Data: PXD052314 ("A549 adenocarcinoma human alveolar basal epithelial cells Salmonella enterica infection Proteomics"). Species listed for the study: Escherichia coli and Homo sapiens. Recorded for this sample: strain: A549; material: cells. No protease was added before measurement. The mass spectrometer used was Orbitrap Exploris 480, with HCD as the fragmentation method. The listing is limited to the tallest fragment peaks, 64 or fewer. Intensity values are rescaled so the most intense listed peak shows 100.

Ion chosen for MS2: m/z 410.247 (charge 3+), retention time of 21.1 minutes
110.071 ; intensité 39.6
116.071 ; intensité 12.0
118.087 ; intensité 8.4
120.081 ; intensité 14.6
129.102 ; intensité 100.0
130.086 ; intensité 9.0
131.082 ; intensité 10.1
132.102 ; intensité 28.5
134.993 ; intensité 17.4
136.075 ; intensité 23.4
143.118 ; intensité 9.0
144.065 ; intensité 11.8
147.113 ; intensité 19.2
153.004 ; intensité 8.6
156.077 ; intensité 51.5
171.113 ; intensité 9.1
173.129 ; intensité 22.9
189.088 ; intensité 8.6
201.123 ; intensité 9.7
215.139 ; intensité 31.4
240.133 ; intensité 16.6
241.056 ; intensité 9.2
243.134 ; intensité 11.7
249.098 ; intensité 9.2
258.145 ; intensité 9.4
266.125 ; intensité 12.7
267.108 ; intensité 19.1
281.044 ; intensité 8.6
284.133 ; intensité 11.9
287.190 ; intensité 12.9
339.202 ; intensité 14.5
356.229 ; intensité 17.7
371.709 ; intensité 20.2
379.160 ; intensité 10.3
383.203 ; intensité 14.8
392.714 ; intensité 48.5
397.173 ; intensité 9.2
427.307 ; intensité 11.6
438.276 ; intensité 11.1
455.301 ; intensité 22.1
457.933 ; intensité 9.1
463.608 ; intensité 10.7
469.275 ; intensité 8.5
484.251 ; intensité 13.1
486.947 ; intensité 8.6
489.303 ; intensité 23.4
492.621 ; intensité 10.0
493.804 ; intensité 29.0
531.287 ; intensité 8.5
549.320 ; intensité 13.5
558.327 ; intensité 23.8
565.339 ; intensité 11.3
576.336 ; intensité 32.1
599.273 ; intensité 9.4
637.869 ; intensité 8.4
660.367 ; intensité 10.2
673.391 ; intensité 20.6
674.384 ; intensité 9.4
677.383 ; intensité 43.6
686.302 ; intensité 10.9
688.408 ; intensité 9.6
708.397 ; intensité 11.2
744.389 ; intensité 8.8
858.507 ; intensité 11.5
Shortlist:
1) LEKGLDGAKKAV, almost certain, 99%
Chemical formula: C54H97N15O17 | Share of listed intensity explained: 20% | Protein match: Dermcidin (DCD, P81605) | Position in protein: 66-77 | Precursor neutral mass: 1227.719 Da | Residues whose order the peaks leave open: G4-L5, G7-A8, K9-A11
Annotated peaks: 118.087 y1 | 171.113 y2-H2O | 215.139 a2 | 243.134 b2 | 287.190 y6++ | 392.714 b8++ | 427.307 y4-H2O | 493.804 y10++ | 549.320 y11-H2O++ | 558.327 y11++ | 688.408 y7 | 858.507 y9